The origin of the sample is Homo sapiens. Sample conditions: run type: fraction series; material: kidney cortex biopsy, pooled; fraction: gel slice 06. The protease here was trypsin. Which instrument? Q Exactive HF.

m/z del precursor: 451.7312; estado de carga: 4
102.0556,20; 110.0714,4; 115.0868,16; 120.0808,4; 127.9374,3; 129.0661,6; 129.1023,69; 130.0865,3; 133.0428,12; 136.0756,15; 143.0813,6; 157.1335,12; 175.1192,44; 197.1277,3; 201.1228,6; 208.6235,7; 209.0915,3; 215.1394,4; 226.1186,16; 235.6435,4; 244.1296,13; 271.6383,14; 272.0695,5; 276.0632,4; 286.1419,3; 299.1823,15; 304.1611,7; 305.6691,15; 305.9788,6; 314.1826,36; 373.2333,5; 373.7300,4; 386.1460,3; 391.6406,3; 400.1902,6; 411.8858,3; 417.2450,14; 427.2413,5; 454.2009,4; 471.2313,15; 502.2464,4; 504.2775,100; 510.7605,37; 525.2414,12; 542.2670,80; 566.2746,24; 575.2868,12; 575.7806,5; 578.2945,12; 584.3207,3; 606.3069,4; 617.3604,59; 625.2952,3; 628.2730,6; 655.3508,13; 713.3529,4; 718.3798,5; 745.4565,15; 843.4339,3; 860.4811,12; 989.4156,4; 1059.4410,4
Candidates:
1. AARQDLEC[Carbamidomethyl]DKISLER	0.99
Theoretical neutral mass: 1802.8945 Da
Error: +0.7 ppm
Share of listed intensity explained: 68%
Bonds covered: 14 of 14
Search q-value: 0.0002
Protein: Cingulin-like protein 1 (CGNL1, Q0VF96)
Location: 1110-1124
Neutral mass: 1802.896 Da
Fragment matches: 102.06 is Imm-E | 115.09 is a2+ | 133.04 is Imm-C(cam) | 143.08 is b2+ | 175.12 is y1+ | 201.12 is internal IS | 244.13 is y4-NH3++ | 271.64 is b5++ | 276.06 is internal C[Carbamidomethyl]D | 299.18 is b3+ | 304.16 is y2+ | 373.23 is y6++ | 400.19 is internal RQD | 417.25 is y3+ | 427.24 is b4+ | 471.23 is internal ARQD | 502.25 is y8-NH3++ | 504.28 is y4+ | 510.76 is y8++ | 525.24 is b5-NH3+ | 542.27 is b5+ | 566.27 is y9-H2O++ | 575.29 is y9++ | 578.29 is y14+++ | 617.36 is y5+ | 655.35 is b6+ | 745.46 is y6+ | 860.48 is y7+